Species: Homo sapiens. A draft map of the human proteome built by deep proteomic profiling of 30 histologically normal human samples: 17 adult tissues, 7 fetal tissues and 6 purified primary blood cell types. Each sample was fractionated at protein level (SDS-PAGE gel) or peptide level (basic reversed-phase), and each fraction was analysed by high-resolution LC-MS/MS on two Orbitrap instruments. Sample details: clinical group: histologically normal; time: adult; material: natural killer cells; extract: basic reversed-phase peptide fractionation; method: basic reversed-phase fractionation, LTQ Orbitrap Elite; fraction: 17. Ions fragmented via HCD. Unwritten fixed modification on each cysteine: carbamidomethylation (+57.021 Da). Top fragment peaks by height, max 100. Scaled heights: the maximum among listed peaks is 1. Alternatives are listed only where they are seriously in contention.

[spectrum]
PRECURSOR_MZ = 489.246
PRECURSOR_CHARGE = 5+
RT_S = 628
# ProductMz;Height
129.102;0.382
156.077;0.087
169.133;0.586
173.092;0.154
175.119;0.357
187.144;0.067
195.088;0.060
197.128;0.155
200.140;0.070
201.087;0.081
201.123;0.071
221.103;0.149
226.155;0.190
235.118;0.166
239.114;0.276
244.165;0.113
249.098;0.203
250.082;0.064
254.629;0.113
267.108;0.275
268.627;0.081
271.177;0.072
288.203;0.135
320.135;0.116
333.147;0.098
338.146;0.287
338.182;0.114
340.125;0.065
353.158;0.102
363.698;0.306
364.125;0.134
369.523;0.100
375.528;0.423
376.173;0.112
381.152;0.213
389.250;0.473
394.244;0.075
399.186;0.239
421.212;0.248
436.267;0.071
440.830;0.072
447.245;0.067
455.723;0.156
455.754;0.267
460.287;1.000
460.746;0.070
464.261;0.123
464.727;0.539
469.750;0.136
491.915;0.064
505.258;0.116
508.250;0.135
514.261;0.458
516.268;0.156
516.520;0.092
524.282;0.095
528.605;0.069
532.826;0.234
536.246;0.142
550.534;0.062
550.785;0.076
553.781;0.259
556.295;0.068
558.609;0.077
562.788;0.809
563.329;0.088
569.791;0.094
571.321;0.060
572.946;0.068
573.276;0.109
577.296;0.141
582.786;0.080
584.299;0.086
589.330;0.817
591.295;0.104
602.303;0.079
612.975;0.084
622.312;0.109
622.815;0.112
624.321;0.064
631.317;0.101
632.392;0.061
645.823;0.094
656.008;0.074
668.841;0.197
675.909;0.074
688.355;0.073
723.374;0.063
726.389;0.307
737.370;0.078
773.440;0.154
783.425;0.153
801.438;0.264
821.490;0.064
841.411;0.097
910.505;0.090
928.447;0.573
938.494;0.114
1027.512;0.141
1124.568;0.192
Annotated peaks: 175.119 is y(1) +R, 288.203 is y(2) +L, 389.250 is y(3) +T, 460.287 is y(4) +A, 589.330 is y(5) +E, 726.389 is y(6) +H, 363.698 is y(6) 2+, 841.411 is y(7) +D, 421.212 is y(7) 2+, 928.447 is y(8) +S, 464.727 is y(8) 2+, 1027.512 is y(9) +V, 514.261 is y(9) 2+, 1124.568 is y(10) +P, 562.788 is y(10) 2+, 375.528 is y(10) 3+, 631.317 is y(11) 2+ +H, 612.975 is y(16) 3+, 381.152 is b(3) +[Carbamyl]-AEH, 591.295 is b(10) 2+, 572.946 is b(15) 3+, 271.177 is y(2)-NH3, 571.321 is y(5)-H2O, 455.723 is y(8)-H2O 2+, 505.258 is y(9)-H2O 2+, 553.781 is y(10)-H2O 2+, 622.312 is y(11)-H2O 2+, 582.786 is b(10)-NH3 2+, 353.158 is a(3), 169.133 is internal PV-CO, 173.092 is internal AT, 197.128 is internal PV, 201.087 is internal EA, 201.123 is internal VT, 221.103 is internal TH-H2O, 226.155 is internal PK, 235.118 is internal HP, 239.114 is internal TH, 249.098 is internal EH-H2O, 267.108 is internal EH, 320.135 is internal HEA-H2O, 338.146 is internal HEA, 338.182 is internal THV, 340.125 is internal SDH, 376.173 is internal THH, 399.186 is internal PVSD, 464.261 is internal HPKT, 536.246 is internal PVSDH, 563.329 is internal PKTHV, 573.276 is b(15) 3+ M+1, 622.815 is y(11)-H2O 2+ M+1
Peptide candidates:
1. [Carbamyl]-AEHPKTHVTHHPVSDHEATLR (0.99)
Modifications: carbamylation on the N-terminus
Molecular formula: C104H160N36O33
Explained intensity: 70%
Bond coverage: 13 of 20